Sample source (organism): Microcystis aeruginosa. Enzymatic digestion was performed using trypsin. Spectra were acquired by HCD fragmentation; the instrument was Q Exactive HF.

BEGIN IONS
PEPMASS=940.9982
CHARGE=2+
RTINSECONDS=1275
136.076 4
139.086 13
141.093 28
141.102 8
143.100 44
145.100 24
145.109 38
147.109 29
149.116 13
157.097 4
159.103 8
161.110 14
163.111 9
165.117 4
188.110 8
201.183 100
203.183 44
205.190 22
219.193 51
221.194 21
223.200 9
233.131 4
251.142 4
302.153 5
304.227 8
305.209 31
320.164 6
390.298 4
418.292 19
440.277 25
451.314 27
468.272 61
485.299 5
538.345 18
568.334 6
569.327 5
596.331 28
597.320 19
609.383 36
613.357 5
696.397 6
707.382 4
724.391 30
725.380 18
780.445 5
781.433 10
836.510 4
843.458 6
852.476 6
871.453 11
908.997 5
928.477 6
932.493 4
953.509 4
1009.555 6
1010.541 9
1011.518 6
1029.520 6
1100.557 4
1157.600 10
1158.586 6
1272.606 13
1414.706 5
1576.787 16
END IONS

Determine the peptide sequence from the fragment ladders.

Charge 2+ and m/z 940.9982 put the neutral mass of the precursor at 1879.982 Da.

In the y series, reading runs from the C-terminus and begins at water plus a proton (19.018):
y1 451.314: +432.296 = K(+304.21)
y2 538.345: +87.031 = S
y3 609.383: +71.038 = A
y5 781.433: +172.050 = tentatively D + G, order unknown
y6 852.476: +71.043 = A
y7 953.509: +101.033 = T
y8 1010.541: +57.032 = G
Gap between the last y ion and the whole peptide (MH+): 870.45 = an unread stretch

b ions, from the N-terminus, starting at a proton (1.007):
b1 468.272: +467.265 = Y with the terminal +304.21
b2 596.331: +128.059 = Q
b3 724.391: +128.060 = Q
b4 871.453: +147.062 = F
b5 928.477: +57.024 = G
b6 1029.520: +101.043 = T
b7 1100.557: +71.037 = A
b9 1272.606: +172.049 = tentatively D + G, order unknown
Step from the final b ion to the whole peptide (MH+ - H2O): 590.37 = an unread stretch

These singly charged ions give only part of the sequence: [iTRAQ8plex]-YQQFGTA<gap 172.049>ASK[iTRAQ8plex].

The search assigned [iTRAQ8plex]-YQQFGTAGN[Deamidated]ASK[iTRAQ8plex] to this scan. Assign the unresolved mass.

- GN[Deamidated]: calculated 172.048, observed 172.049
Its calculated mass is 1879.989 Da, and the precursor gives 1879.982.

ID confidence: 0.99
Matched peaks:
Y immonium 136.08
intact tag 305.21
a1 440.28
y1 451.31
b1 468.27
y2 538.35
a2 568.33
b2 596.33
y3 609.38
a3 696.40
y4-NH3 707.38
b3 724.39
y5 781.43
a4 843.46
y6 852.48
b4 871.45
b5 928.48
parent-NH3++ 932.49
y7 953.51
y8 1010.54
b6-H2O 1011.52
b6 1029.52
b7 1100.56
b9 1272.61